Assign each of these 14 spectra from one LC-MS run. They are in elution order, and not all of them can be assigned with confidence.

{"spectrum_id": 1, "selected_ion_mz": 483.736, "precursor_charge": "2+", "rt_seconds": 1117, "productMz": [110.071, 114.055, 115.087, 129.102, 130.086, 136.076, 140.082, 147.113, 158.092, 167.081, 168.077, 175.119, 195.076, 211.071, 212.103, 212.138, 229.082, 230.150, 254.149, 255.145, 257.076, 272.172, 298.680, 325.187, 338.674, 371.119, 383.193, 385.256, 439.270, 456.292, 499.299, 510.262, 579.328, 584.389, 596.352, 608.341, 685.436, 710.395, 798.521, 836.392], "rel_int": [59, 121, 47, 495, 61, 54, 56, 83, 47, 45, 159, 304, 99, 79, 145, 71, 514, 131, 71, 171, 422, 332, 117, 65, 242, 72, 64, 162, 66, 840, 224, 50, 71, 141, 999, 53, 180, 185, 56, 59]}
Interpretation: [Delta:H(2)C(2)]-DDNPNLPR (good)
Theoretical neutral mass: 965.4567 Da
Fragment assignments: 114.055 -> a1; 158.092 -> y1-NH3; 175.119 -> y1; 212.103 -> int. NP; 229.082 -> a2; 255.145 -> y2-NH3; 257.076 -> b2; 272.172 -> y2; 298.680 -> y5²⁺; 325.187 -> int. PNL; 371.119 -> b3; 385.256 -> y3; 499.299 -> y4; 579.328 -> y5-NH3; 596.352 -> y5; 710.395 -> y6

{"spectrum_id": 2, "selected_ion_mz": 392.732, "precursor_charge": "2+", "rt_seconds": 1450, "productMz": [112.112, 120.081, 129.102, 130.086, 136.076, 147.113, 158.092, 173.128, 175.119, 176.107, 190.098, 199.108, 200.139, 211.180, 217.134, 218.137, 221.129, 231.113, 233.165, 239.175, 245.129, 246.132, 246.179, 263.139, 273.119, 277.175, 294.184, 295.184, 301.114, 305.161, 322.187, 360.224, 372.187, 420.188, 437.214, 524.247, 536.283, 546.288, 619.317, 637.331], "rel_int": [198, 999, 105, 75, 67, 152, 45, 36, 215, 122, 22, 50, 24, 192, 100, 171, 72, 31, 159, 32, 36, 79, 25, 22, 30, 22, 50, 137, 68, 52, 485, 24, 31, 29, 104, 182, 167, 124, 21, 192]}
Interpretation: [Delta:H(2)C(2)]-VIADNVK (tentative)
Fragment assignments: 129.102 -> y1-H2O; 130.086 -> y1-NH3; 147.113 -> y1; 211.180 -> a2; 239.175 -> b2; 246.179 -> y2; 360.224 -> y3; 546.288 -> y5

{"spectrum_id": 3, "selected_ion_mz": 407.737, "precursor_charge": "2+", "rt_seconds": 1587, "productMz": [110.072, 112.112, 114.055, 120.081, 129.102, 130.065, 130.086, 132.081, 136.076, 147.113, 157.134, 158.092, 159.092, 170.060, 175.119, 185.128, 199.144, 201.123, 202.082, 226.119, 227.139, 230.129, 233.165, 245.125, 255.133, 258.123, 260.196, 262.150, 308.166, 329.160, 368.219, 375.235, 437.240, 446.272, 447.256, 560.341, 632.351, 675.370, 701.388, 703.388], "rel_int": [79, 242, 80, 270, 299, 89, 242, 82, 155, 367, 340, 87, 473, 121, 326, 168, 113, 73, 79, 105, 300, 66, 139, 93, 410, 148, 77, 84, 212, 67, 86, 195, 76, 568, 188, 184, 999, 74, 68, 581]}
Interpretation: [Delta:H(2)C(2)]-IDISNVK (tentative); alternatively [Delta:H(2)C(2)]-LDISNVK (speculative)
Mass alone cannot separate the I and L versions.
Fragment assignments (top candidate): 112.112 -> a1; 129.102 -> y1-H2O; 130.086 -> y1-NH3; 147.113 -> y1; 227.139 -> a2; 255.133 -> b2; 368.219 -> b3; 437.240 -> b4-H2O; 447.256 -> y4; 560.341 -> y5; 675.370 -> y6

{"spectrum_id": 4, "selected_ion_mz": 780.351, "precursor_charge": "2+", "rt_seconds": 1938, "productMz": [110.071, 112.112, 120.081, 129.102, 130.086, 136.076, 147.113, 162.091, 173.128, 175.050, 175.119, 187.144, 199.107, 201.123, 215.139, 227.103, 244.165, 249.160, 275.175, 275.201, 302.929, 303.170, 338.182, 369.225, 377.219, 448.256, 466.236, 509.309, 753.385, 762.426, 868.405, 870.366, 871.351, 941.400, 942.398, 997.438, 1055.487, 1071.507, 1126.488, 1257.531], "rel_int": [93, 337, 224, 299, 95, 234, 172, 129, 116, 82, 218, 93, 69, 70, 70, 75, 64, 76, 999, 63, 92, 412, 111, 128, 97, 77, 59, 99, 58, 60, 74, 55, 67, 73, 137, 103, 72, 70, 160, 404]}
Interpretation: [Delta:H(2)C(2)]-YLMEEDEDAYKK (fair)
Fragment assignments: 129.102 -> y1-H2O; 130.086 -> y1-NH3; 136.076 -> imm Y; 147.113 -> y1; 162.091 -> a1; 275.175 -> a2; 303.170 -> b2; 509.309 -> y4; 753.385 -> y6; 868.405 -> y7; 997.438 -> y8; 1126.488 -> y9; 1257.531 -> y10

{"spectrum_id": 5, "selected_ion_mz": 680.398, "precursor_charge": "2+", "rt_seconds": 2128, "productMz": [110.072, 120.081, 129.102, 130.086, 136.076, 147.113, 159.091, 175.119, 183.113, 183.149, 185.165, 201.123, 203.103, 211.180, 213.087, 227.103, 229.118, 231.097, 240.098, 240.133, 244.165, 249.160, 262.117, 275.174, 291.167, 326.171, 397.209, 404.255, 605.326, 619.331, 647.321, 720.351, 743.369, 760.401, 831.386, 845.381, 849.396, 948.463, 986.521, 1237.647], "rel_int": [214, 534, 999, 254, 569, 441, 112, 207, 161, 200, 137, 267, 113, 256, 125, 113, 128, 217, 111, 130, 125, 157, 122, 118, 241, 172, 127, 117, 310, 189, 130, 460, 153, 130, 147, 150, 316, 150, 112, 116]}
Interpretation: [Delta:H(2)C(2)]-LVDKFLEDVKK (speculative)
Fragment assignments: 120.081 -> imm F; 129.102 -> y1-H2O; 130.086 -> y1-NH3; 147.113 -> y1; 211.180 -> a2; 986.521 -> b8

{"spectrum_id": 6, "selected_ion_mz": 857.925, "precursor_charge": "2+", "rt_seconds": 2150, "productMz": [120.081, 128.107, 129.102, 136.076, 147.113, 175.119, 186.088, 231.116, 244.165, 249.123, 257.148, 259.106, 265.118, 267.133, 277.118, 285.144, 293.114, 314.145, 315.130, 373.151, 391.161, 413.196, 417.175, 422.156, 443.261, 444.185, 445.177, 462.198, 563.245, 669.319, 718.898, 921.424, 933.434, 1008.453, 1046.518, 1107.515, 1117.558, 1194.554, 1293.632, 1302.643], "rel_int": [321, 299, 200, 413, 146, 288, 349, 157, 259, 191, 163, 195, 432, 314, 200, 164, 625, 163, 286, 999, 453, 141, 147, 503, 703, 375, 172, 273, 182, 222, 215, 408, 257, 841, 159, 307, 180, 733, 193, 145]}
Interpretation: [Acetyl]-LEQGQAIDDLM[Oxidation]PAQK (fair)
Fragment assignments: 128.107 -> a1; 129.102 -> y1-H2O; 147.113 -> y1; 257.148 -> a2; 267.133 -> b2-H2O; 285.144 -> b2; 314.145 -> int. QGQ; 315.130 -> int. EQG; 443.261 -> y4; 669.319 -> b6; 933.434 -> y8; 1046.518 -> y9; 1117.558 -> y10; 1302.643 -> y12

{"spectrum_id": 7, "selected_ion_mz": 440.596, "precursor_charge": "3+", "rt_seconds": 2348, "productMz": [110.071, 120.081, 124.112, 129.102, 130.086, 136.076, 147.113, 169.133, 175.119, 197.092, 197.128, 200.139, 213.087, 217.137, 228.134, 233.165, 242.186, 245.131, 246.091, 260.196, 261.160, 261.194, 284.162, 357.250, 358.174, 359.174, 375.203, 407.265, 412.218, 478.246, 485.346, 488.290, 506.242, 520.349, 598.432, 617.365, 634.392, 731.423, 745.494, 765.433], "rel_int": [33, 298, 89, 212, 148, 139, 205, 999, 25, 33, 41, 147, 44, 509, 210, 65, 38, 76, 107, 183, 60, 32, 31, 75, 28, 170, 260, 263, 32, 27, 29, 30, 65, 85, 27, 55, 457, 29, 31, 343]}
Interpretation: [Delta:H(2)C(2)]-QSGLYFIKPLK (good)
Theoretical neutral mass: 1318.7649 Da
Fragment assignments: 120.081 -> imm F; 129.102 -> y1-H2O; 130.086 -> y1-NH3; 136.076 -> imm Y; 147.113 -> y1; 242.186 -> y2-H2O; 260.196 -> y2; 357.250 -> y3; 412.218 -> b4; 485.346 -> y4; 598.432 -> y5; 745.494 -> y6

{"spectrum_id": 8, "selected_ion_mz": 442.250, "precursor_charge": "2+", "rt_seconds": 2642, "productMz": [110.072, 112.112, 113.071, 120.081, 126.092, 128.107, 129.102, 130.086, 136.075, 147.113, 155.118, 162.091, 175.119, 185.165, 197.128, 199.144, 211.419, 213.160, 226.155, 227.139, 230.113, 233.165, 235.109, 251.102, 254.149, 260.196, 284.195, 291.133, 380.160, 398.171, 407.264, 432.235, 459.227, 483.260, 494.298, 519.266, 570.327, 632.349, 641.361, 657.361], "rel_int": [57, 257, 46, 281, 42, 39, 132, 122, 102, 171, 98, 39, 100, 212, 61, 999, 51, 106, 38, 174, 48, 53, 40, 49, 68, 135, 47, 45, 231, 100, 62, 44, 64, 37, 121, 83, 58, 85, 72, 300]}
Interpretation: [Delta:H(2)C(2)]-SLYSFIK (good)
Theoretical neutral mass: 882.4851 Da
Fragment assignments: 120.081 -> imm F; 129.102 -> y1-H2O; 130.086 -> y1-NH3; 136.075 -> imm Y; 147.113 -> y1; 199.144 -> a2; 227.139 -> b2; 235.109 -> int. SF; 251.102 -> int. YS; 260.196 -> y2; 380.160 -> int. YSF-H2O; 398.171 -> int. YSF; 407.264 -> y3; 459.227 -> b4-H2O; 494.298 -> y4; 657.361 -> y5

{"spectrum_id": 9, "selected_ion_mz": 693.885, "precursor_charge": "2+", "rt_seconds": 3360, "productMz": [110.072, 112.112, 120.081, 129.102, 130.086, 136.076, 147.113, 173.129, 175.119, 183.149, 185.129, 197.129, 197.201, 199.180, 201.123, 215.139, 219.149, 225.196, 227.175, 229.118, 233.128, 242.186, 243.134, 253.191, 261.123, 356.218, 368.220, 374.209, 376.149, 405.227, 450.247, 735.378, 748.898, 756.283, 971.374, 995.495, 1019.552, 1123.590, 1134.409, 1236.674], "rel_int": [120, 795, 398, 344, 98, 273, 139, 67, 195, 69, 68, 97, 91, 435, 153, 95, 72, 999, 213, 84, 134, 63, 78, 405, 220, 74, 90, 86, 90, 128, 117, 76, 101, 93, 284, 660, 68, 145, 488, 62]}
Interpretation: no confident match

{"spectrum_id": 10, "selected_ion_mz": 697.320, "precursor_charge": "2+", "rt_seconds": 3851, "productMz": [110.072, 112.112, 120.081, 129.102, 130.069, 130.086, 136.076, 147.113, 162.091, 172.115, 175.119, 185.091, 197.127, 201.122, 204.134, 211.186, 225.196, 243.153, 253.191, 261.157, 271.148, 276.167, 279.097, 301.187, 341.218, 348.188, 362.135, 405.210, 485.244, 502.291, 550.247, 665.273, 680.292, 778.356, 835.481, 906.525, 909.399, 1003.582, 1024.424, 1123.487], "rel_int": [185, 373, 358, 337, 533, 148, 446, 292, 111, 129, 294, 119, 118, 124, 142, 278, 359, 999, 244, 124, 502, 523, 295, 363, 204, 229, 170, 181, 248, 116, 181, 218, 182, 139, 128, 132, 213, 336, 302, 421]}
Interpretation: [Delta:H(2)C(2)]-IMVDMLDSDGSGK (fair)
Fragment assignments: 112.112 -> a1; 129.102 -> y1-H2O; 130.086 -> y1-NH3; 147.113 -> y1; 204.134 -> y2; 243.153 -> a2; 271.148 -> b2; 348.188 -> y4; 485.244 -> b4; 550.247 -> y6; 665.273 -> y7; 778.356 -> y8; 909.399 -> y9; 1024.424 -> y10; 1123.487 -> y11

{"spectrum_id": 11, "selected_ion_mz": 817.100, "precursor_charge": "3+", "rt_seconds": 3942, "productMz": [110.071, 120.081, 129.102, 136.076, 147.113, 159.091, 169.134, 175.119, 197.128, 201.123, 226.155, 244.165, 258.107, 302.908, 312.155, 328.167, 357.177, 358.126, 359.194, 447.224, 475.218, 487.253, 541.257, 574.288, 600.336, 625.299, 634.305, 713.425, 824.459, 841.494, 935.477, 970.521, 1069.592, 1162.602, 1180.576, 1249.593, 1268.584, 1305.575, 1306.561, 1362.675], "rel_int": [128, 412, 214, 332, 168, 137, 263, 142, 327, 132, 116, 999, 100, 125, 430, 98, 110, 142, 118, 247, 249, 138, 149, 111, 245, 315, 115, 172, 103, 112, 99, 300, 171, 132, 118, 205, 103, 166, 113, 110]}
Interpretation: [Delta:H(2)C(2)]-IGDYVQQHGGVSLVEQLLQDPK (good)
Theoretical neutral mass: 2448.2649 Da
Fragment assignments: 110.071 -> imm H; 129.102 -> y1-H2O; 136.076 -> imm Y; 147.113 -> y1; 169.134 -> a2; 197.128 -> b2; 201.123 -> int. SL; 226.155 -> y2-H2O; 244.165 -> y2; 258.107 -> int. EQ; 312.155 -> b3; 357.177 -> int. VEQ; 359.194 -> y3; 447.224 -> a4; 475.218 -> b4; 487.253 -> y4; 541.257 -> b10²⁺; 574.288 -> b5; 600.336 -> y5; 625.299 -> b12-H2O²⁺; 634.305 -> b12²⁺; 713.425 -> y6; 824.459 -> y7-NH3; 970.521 -> y8; 1069.592 -> y9; 1180.576 -> b11; 1249.593 -> b12-H2O; 1362.675 -> b13-H2O

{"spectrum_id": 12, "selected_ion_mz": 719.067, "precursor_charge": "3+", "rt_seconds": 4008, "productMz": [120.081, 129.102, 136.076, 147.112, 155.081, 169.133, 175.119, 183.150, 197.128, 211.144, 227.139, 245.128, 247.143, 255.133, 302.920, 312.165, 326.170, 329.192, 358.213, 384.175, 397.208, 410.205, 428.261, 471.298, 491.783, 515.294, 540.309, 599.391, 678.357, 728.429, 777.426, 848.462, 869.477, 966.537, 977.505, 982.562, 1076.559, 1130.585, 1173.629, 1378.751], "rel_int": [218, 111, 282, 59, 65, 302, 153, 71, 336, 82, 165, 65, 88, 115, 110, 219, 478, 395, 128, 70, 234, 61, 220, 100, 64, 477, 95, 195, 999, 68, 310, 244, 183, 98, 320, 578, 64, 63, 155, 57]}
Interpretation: [Delta:H(2)C(2)]-DLEKPFLLPVEAVYSVPGR (fair)
Fragment assignments: 120.081 -> imm F; 136.076 -> imm Y; 155.081 -> int. PG; 169.133 -> int. PV-CO; 175.119 -> y1; 183.150 -> int. LP-CO; 197.128 -> int. PV; 211.144 -> int. LP; 227.139 -> a2; 245.128 -> int. PF; 255.133 -> b2; 312.165 -> y3-NH3; 326.170 -> int. PVE; 329.192 -> y3; 358.213 -> int. PFL; 384.175 -> b3; 397.208 -> int. PVEA; 428.261 -> y4; 471.298 -> int. PFLL; 491.783 -> b8²⁺; 515.294 -> y5; 540.309 -> b9²⁺; 678.357 -> y6; 777.426 -> y7; 848.462 -> y8; 869.477 -> b7; 977.505 -> y9; 982.562 -> b8; 1173.629 -> y11; 1378.751 -> b12

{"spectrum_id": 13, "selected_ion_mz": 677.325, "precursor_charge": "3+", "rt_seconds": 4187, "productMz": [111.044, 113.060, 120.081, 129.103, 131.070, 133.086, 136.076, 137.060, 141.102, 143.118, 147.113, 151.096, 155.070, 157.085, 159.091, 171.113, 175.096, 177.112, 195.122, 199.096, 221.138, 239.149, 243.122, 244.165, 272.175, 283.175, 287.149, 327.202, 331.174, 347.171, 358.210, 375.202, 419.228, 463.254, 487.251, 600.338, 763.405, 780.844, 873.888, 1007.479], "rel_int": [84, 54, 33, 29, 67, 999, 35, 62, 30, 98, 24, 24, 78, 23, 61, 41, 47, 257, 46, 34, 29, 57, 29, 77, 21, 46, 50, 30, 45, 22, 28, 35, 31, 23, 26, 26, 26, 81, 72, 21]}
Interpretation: GIIWGEDTLMEYLENPK + a sodium ion in place of a proton (+21.982 Da) (site open) (good)
Fragment assignments: 129.103 -> y1-H2O; 136.076 -> imm Y; 143.118 -> a2; 147.113 -> y1; 159.091 -> imm W; 171.113 -> b2; 244.165 -> y2; 358.210 -> y3; 487.251 -> y4; 600.338 -> y5; 763.405 -> y6; 780.844 -> y13²⁺; 873.888 -> y14²⁺

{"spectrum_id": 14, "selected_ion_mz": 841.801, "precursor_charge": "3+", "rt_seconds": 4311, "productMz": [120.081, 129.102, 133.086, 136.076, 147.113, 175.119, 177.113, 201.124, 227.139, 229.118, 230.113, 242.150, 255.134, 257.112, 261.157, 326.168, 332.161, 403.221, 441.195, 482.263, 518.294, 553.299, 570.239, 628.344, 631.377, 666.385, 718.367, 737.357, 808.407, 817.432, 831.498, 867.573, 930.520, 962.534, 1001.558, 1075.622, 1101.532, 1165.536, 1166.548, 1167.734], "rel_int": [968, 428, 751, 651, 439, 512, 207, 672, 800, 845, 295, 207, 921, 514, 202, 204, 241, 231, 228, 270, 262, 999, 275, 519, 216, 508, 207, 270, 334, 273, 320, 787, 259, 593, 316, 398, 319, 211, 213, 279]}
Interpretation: [Delta:H(2)C(2)]-VELNALMTDETISNVPILILGNK (tentative)
Fragment assignments: 129.102 -> y1-H2O; 147.113 -> y1; 227.139 -> a2; 255.134 -> b2; 261.157 -> y2; 482.263 -> b4; 553.299 -> b5; 666.385 -> b6; 867.573 -> y8

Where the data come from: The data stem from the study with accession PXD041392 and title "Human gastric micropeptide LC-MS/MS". The sample was taken from Homo sapiens. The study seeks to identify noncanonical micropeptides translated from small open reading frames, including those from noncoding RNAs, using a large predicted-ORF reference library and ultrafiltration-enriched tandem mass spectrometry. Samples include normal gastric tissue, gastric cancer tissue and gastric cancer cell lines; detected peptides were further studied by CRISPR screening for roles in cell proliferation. Protein cleavage by trypsin. These are HCD spectra acquired on Orbitrap Fusion Lumos.